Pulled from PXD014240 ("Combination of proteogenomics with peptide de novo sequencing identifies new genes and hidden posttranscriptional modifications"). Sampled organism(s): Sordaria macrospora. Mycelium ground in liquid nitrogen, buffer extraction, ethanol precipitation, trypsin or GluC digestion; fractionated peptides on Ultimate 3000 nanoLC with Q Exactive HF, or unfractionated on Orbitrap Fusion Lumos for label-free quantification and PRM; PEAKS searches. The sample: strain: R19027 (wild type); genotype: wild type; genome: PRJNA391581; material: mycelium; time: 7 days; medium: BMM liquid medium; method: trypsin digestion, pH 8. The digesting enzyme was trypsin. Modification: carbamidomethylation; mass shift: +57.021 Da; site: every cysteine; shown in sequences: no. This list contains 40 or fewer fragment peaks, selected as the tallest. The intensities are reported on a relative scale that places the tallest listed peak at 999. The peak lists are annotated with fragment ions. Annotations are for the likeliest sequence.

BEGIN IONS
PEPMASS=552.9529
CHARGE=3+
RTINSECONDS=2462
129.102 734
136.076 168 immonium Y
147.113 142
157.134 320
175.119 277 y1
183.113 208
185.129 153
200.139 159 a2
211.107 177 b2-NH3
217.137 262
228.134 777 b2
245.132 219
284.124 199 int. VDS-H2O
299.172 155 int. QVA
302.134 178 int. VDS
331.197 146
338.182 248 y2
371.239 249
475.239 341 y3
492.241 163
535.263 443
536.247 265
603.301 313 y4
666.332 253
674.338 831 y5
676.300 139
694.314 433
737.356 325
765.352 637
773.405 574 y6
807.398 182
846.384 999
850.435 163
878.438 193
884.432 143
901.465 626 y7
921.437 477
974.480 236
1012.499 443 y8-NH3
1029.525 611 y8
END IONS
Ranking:
1) INVDSVQQVAQHYR - 0.99
PTMs: none
Elemental formula: C71H113N23O23
Calculated mass: 1655.8380 Da
Precursor mass error: -0.7 ppm
Bond coverage: 9 of 13
Protein match: Thioredoxin domain-containing protein (SMACR_02087, A0A8S8ZP57)
Protein's organism: Sordaria macrospora
Measured neutral mass: 1655.837 Da
Order not fixed by the main ion series: I1-N2, V3-V6
Likely co-fragmented peptide: YRGTESALMIIKPTADDAEK, charge 4, m/z 553.04; its peaks: 147.113 -> y1; 694.314 -> b6; 765.352 -> b7; 846.384 -> y8; 878.438 -> b8; 974.480 -> y9